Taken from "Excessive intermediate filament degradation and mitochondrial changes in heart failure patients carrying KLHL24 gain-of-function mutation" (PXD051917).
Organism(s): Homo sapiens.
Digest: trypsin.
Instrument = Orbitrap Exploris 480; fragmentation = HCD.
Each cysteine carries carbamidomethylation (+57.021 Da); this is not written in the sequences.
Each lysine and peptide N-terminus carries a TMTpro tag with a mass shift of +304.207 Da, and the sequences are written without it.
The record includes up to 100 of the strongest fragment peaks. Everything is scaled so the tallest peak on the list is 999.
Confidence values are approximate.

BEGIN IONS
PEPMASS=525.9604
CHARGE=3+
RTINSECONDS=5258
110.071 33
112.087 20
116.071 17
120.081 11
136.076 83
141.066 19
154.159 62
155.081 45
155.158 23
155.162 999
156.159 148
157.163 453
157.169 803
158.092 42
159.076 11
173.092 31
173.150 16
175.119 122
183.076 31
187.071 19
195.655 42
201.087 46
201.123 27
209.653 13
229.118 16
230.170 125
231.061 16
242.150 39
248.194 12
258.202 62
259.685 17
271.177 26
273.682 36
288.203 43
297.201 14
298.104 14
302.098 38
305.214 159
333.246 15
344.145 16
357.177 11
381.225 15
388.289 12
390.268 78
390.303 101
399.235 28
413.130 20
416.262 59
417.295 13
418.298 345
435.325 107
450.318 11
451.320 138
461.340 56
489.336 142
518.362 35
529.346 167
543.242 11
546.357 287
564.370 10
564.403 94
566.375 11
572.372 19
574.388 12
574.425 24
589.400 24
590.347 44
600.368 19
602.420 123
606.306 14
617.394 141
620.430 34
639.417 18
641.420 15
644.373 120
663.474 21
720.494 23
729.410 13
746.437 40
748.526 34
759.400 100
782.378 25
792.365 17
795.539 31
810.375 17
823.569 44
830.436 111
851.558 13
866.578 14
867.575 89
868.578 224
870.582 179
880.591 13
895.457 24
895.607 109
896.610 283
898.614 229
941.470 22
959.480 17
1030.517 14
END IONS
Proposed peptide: LQAEADDLQIR, probability 99%
Mods: only the fixed ones; Molecular formula: C61[13C]7H115N17[15N]2O23; Theoretical neutral mass: 1574.8589 Da; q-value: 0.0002; Source protein: Golgin subfamily A member 3 (GOLGA3, Q08378); Protein's organism: Homo sapiens; Residues the ladder does not order: none
Fragment assignments:
mz,ion
418.298,b1
546.357,b2
529.346,y4
305.214,intact tag
617.394,b3
175.119,y1
644.373,y5
830.436,y7
390.303,a1
759.400,y6
416.262,y3
288.203,y2
158.092,y1-NH3
746.437,b4
302.098,int. ADD
518.362,a2
399.235,y3-NH3
271.177,y2-NH3
589.400,a3
941.470,y8-H2O
112.087,R-NH3 immonium
600.368,b3-NH3
959.480,y8
344.145,int. DDL
1030.517,y9
729.410,b4-NH3
357.177,int. DLQ